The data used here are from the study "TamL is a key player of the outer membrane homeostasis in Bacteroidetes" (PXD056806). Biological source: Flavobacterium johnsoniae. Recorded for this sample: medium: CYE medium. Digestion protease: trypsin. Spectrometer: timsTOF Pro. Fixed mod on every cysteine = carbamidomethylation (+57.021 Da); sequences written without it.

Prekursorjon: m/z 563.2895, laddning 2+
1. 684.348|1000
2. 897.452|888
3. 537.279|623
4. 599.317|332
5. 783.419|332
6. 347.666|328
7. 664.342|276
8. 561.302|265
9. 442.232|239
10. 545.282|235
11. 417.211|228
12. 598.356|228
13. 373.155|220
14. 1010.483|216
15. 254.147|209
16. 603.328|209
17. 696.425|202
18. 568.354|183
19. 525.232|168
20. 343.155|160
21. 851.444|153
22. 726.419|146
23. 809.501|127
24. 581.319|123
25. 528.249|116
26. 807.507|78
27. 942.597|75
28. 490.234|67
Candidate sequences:
1. KM[Oxidation]VSVEFNR, 90%
Mods: oxidation on M2
Chemical formula: C48H80N14O15S
Calculated monoisotopic mass: 1124.5648 Da
Explained intensity: 11%
Cleavages seen: 2 of 8
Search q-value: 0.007
Observed mass: 1124.564 Da
Order taken from the database: K1-S4, E6-R9
Annotated peaks:
- y5, 664.34
- b5, 561.30
- y7-NH3++, 417.21
- y8-H2O++, 490.23